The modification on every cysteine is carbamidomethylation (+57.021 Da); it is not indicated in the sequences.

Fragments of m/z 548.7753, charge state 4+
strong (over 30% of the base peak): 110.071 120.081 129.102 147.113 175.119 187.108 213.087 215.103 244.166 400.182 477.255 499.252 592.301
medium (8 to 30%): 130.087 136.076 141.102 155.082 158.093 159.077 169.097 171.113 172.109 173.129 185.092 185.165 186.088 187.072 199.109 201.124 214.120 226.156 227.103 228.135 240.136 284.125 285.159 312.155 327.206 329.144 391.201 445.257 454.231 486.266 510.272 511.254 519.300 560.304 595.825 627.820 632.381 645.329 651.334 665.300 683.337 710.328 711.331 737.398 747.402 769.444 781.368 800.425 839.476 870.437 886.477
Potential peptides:
* VDVNAPDVQAPDW(ox)HLKM(ox)PK (confidence 85%)
* other (confidence 15%)
Modified residues: oxidation on W13 and oxidation on M17
Molecular formula: C97H150N26O30S
Calculated mass: 2191.0732 Da
Mass error: -0.5 ppm
Matched intensity: 51%
Backbone bonds with an ion: 12 of 18
Protein match: Neuroblast differentiation-associated protein AHNAK (AHNAK, Q09666)
Protein's organism: Homo sapiens
Precursor neutral mass: 2191.072 Da
Matched peaks: {"imm. H": 110.071, "y1-18": 129.102, "y1-17": 130.087, "y1": 147.113, "a2": 187.108, "b2": 215.103, "y2-18": 226.156, "y2": 244.166, "int APD": 284.125, "int VNA": 285.159, "int PDV": 312.155, "y3-64": 327.206, "int DVN": 329.144, "y3": 391.201, "int DVNA": 400.182, "y7^2": 486.266, "b5": 499.252, "int PDVQA": 511.254, "y4": 519.300, "y9-64^2": 560.304, "y9^2": 592.301, "y10-64^2": 595.825, "y10^2": 627.820, "y5": 632.381, "y11-17^2": 683.337, "b7": 711.331, "y6": 769.444}

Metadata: Taxonomy: Homo sapiens. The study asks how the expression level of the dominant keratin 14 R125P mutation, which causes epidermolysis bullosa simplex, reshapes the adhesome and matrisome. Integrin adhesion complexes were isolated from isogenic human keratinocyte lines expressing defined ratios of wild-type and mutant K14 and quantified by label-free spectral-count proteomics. The sample: material: integrin adhesion complexes from keratinocytes; time: 72 h culture; extract: DTBP-crosslinked integrin adhesion complex isolation, in-gel trypsin digestion. Peptides were generated by digestion with trypsin. Recorded on Q Exactive HF.